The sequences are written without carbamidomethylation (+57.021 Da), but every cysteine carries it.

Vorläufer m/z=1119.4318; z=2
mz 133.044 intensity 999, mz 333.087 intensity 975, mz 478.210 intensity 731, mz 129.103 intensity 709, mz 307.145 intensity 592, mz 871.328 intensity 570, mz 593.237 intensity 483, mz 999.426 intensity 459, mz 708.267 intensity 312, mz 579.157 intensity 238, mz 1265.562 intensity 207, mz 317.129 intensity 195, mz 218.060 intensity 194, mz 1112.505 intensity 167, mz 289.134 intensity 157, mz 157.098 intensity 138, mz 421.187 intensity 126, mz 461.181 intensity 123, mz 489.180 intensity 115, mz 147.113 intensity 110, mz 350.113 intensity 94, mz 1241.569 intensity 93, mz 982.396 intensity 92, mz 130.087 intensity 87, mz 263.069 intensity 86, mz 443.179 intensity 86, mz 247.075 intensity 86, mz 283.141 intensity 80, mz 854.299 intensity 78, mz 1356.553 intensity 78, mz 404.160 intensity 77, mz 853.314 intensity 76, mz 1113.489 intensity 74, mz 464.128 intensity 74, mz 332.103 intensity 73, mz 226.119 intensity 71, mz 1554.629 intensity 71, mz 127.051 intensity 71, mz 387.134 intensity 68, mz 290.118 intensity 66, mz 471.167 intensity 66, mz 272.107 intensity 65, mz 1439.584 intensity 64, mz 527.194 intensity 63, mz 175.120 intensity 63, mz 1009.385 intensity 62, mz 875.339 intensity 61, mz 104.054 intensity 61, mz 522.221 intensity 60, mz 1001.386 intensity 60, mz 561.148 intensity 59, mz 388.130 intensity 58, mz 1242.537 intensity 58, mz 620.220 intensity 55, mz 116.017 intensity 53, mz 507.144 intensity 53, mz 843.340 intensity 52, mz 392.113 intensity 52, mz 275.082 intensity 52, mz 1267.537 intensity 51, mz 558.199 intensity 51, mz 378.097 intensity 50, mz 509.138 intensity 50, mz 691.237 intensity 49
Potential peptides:
1. GVCGDMDM[+15.9949]DEIKYDDGNCK	90%
2. GVCGDM[+15.9949]DMDEIKYDDGNCK	10%
The site of the modification is ambiguous.
Mods: oxidation on M8
Molecular formula: C87H136N24O37S4
Theoretical neutral mass: 2236.8381 Da
Cleavages seen: 13 of 18
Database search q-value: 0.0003
Peak assignments, assuming the first: 104.054 = imm(M), 129.103 = a2, 130.087 = y1-NH3, 133.044 = imm(C(cam)), 147.113 = y1, 157.098 = b2, 218.060 = internal-CG, 247.075 = internal-DM, 263.069 = internal-DM[+15.9949], 275.082 = internal-NC, 289.134 = a3, 290.118 = y2-NH3, 307.145 = y2, 317.129 = b3, 332.103 = internal-GNC, 333.087 = internal-CGD, 378.097 = internal-DM[+15.9949]D, 392.113 = internal-M[+15.9949]DE, 404.160 = y3-NH3, 421.187 = y3, 461.181 = y4-NH3, 464.128 = internal-CGDM, 471.167 = b5-H2O, 478.210 = y4, 489.180 = b5, 507.144 = internal-DM[+15.9949]DE, 509.138 = internal-DMDM[+15.9949], 522.221 = internal-KYDD, 593.237 = y5, 620.220 = b6, 691.237 = y6-NH3, 708.267 = y6, 843.340 = y14-CH4SO++, 853.314 = y7-H2O, 854.299 = y7-NH3, 871.328 = y7, 875.339 = y14++, 982.396 = y8-NH3, 999.426 = y8, 1112.505 = y9

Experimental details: Organism of origin: Arabidopsis thaliana. Sample details: genotype: FER-GFP transgenic; treatment: FER-GFP pull-down. The enzyme used for digestion was trypsin. Precursors were fragmented using HCD; instrument: Q Exactive Plus.